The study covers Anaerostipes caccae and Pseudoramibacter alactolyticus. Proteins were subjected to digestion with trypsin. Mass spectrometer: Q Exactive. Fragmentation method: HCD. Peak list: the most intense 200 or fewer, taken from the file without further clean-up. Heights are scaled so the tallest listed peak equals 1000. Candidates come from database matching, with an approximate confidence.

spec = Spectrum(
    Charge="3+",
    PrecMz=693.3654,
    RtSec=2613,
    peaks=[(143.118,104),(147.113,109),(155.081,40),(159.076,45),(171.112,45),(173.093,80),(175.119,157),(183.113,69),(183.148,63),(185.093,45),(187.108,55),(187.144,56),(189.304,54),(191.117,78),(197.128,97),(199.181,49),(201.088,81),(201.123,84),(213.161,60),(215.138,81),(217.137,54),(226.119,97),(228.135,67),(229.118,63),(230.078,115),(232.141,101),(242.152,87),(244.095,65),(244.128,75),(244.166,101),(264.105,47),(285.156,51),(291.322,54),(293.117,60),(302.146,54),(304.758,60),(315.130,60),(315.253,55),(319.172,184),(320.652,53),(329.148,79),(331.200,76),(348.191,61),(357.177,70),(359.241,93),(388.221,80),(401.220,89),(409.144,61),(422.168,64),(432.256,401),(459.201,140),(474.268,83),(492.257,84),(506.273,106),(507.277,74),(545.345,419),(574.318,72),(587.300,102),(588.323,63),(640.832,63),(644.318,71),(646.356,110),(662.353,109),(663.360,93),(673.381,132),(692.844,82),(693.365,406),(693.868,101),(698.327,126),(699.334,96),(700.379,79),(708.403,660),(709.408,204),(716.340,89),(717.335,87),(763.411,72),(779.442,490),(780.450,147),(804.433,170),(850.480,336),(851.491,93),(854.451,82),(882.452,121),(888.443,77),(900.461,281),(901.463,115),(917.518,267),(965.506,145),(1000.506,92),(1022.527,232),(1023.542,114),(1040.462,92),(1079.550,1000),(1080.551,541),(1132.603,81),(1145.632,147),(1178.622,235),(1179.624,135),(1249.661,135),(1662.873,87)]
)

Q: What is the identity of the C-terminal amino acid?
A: Arginine [R].

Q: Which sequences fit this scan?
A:
#1 EALKNC(cam)LAVGGDAAYLISGR [firm]

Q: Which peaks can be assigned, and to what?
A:
175.119: y1
232.141: y2
319.172: y3
432.256: y4
545.345: y5
708.403: y6
779.442: y7
850.480: y8
965.506: y9
1022.527: y10
1079.550: y11
1178.622: y12
1249.661: y13
201.088: b2
716.340: b6
900.461: b8
302.146: y3-NH3
698.327: b6-H2O
882.452: b8-H2O
173.093: a2
693.365: p^3
143.118: internal AV-CO
171.112: internal AV
183.113: internal IS-H2O
201.123: internal IS
228.135: internal AVG
230.078: internal GGD
244.095: internal GDA
285.156: internal AVGG
315.130: internal GDAA
329.148: internal VGGD
348.191: internal AYL
459.201: internal NC(cam)LA
699.334: b6-H2O M+1
709.408: y6 M+1
780.450: y7 M+1
901.463: b8 M+1
1080.551: y11 M+1
1179.624: y12 M+1

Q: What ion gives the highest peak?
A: The peak at m/z 1079.550 belongs to y11, i.e. the last 11 residues (GGDAAYLISGR), charge 1+.